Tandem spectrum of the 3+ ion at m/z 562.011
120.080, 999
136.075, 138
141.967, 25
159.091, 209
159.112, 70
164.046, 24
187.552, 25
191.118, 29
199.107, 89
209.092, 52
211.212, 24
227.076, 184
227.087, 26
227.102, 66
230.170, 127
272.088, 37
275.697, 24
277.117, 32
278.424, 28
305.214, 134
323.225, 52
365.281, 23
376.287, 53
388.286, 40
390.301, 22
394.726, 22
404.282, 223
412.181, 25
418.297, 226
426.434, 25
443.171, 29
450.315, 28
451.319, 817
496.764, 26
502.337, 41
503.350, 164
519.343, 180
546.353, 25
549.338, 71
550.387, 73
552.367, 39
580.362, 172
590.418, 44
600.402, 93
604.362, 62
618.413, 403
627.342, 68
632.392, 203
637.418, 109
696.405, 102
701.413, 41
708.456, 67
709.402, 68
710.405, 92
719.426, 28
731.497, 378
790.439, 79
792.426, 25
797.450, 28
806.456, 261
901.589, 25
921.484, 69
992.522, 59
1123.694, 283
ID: [TMTpro]-ITVLFPEEK[TMTpro] 99%
PTMs: a TMTpro tag on the N-terminus and a TMTpro tag on K9 | Elemental formula: C67[13C]14H132N12[15N]4O21 | Intensity explained: 55% | Cleavages seen: 8 of 8 | Neutral mass: 1683.011 Da | Residues the ladder does not order: none
Peak identities:
120.080, 999 <F immonium>
136.075, 138 <?>
141.967, 25 <?>
159.091, 209 <?>
159.112, 70 <?>
164.046, 24 <?>
187.552, 25 <?>
191.118, 29 <?>
199.107, 89 <internal-PE-CO>
209.092, 52 <internal-PE-H2O>
211.212, 24 <?>
227.076, 184 <?>
227.087, 26 <?>
227.102, 66 <internal-PE>
230.170, 127 <?>
272.088, 37 <?>
275.697, 24 <?>
277.117, 32 <?>
278.424, 28 <?>
305.214, 134 <whole tag>
323.225, 52 <?>
365.281, 23 <?>
376.287, 53 <?>
388.286, 40 <?>
390.301, 22 <a1>
394.726, 22 <y4-H2O²⁺>
404.282, 223 <?>
412.181, 25 <?>
418.297, 226 <b1>
426.434, 25 <?>
443.171, 29 <?>
450.315, 28 <?>
451.319, 817 <y1>
496.764, 26 <?>
502.337, 41 <?>
503.350, 164 <?>
519.343, 180 <b2>
546.353, 25 <?>
549.338, 71 <?>
550.387, 73 <?>
552.367, 39 <?>
580.362, 172 <y2>
590.418, 44 <a3>
600.402, 93 <b3-H2O>
604.362, 62 <?>
618.413, 403 <b3>
627.342, 68 <?>
632.392, 203 <?>
637.418, 109 <?>
696.405, 102 <?>
701.413, 41 <?>
708.456, 67 <?>
709.402, 68 <y3>
710.405, 92 <?>
719.426, 28 <?>
731.497, 378 <b4>
790.439, 79 <?>
792.426, 25 <?>
797.450, 28 <?>
806.456, 261 <y4>
901.589, 25 <?>
921.484, 69 <?>
992.522, 59 <?>
1123.694, 283 <?>

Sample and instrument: Protease for the digest: trypsin. The mass spectrometer used for acquisition was Orbitrap Exploris 480. The software merged each recognised isotope cluster into one peak at charge 1.